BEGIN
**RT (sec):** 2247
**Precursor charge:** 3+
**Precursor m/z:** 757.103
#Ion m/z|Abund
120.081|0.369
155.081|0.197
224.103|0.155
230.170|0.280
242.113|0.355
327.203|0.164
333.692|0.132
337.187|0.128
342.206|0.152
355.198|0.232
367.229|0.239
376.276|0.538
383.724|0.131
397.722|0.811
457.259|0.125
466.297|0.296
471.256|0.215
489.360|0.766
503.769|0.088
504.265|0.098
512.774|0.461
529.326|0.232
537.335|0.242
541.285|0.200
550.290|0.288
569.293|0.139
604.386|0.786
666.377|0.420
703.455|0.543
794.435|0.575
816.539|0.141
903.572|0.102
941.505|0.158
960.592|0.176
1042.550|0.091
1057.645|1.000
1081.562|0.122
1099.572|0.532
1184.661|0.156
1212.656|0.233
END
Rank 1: [TMT6plex]-HVAEQFTGIPGSLVDIK[TMT6plex]
Probability correct: 0.99
Modified residues: a TMT 6/10/11-plex tag on the N-terminus and a TMT 6/10/11-plex tag on K17
Formula: C98[13C]8H171N23[15N]2O29
Monoisotopic mass: 2268.2884 Da
Explained intensity: 93%
Backbone bonds with an ion: 16 of 16
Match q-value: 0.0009
Interpreted peaks: 120.081 [Imm-F], 155.081 [int PG], 224.103 [int PGS-H2O], 230.170 [intact tag], 242.113 [int PGS], 333.692 [b4 2+], 355.198 [int IPGS], 367.229 [b1], 376.276 [y1], 397.722 [b5 2+], 466.297 [b2], 471.256 [b6 2+], 489.360 [y2], 512.774 [b7-H2O 2+], 529.326 [y8 2+], 537.335 [b3], 541.285 [b8-H2O 2+], 550.290 [b8 2+], 569.293 [int PGSLVD], 604.386 [y3], 666.377 [b4], 703.455 [y4], 794.435 [b5], 816.539 [y5], 903.572 [y6], 941.505 [b6], 960.592 [y7], 1042.550 [b7], 1057.645 [y8], 1081.562 [b8-H2O], 1099.572 [b8], 1184.661 [a9], 1212.656 [b9]

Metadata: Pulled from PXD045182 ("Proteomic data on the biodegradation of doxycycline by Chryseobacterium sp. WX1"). Biological source: Chryseobacterium sp. P567. Experimental condition: strain: WX1; material: cells; time: 24 h; medium: doxycycline degradation medium. Digested with trypsin. Data were collected with HCD fragmentation on Orbitrap Exploris 480.